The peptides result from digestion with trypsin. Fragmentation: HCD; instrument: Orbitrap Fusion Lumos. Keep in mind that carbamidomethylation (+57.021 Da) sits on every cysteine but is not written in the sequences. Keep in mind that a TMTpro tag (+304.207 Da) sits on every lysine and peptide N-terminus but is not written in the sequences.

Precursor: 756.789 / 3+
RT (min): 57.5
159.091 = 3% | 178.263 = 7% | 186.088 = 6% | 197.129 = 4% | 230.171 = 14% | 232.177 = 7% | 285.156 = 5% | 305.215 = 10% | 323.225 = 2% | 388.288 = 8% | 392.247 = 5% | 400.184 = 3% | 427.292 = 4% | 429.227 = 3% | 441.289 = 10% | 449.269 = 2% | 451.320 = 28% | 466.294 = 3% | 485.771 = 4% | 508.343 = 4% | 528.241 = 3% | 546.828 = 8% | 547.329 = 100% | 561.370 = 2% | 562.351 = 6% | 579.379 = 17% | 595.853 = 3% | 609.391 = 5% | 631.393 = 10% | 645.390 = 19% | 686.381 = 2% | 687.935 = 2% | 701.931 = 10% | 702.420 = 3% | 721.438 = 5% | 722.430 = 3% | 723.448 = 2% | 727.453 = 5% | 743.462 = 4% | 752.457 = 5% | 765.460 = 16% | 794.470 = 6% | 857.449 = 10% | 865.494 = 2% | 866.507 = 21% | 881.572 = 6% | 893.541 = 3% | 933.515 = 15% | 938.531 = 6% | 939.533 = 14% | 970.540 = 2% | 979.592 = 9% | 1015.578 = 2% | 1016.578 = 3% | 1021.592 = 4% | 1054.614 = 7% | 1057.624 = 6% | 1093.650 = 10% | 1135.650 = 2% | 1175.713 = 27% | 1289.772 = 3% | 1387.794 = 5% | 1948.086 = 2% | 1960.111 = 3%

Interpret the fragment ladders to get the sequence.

The neutral mass is 2267.345 Da for the 3+ precursor at m/z 756.789.

We read the y series from the C-terminus, starting from water plus a proton (19.018):
y1 451.320: +432.302 = K(+304.21)
y2 579.379: +128.059 = Q
y3 765.460: +186.081 = W
y4 866.507: +101.047 = T
y5 979.592: +113.085 = L/I
y7 1175.713: +196.121 = possibly P + V (order not shown)
y9 1387.794: +212.081 = possibly D + P (order not shown)
From: last y ion; to: whole peptide (MH+); difference: 880.56 = an unresolved gap

b series, read from the N-terminus, starting from a proton (1.007):
b1 392.247: +391.240 = S with the terminal +304.21
b2 449.269: +57.022 = G
b3 881.572: +432.303 = K(+304.21)
b5 1093.650: +212.078 = possibly D + P (order not shown)
b7 1289.772: +196.122 = possibly P + V (order not shown)

What the steps support is SGK(212.078 Da)(196.122 Da)LTWQK; they leave the rest open. L = Leu or Ile.

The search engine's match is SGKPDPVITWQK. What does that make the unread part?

The gap of 212.078 is PD, calculated 212.080.
The gap of 196.122 is PV, calculated 196.121.
Peptide mass: 2267.346 Da (calculated).

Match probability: 99%
What each peak is:
547.329,b5(2+)
451.320,y1
1175.713,y7
866.507,y4
645.390,b7(2+)
579.379,y2
765.460,y3
1093.650,b5
441.289,b3(2+)
305.215,cleaved tag
701.931,b8(2+)
979.592,y5
562.351,y2-17
881.572,b3
1387.794,y9
752.457,b9(2+)
392.247,b1
197.129,int(PV)
595.853,b6(2+)
159.091,Imm-W
1289.772,b7
561.370,y2-18
449.269,b2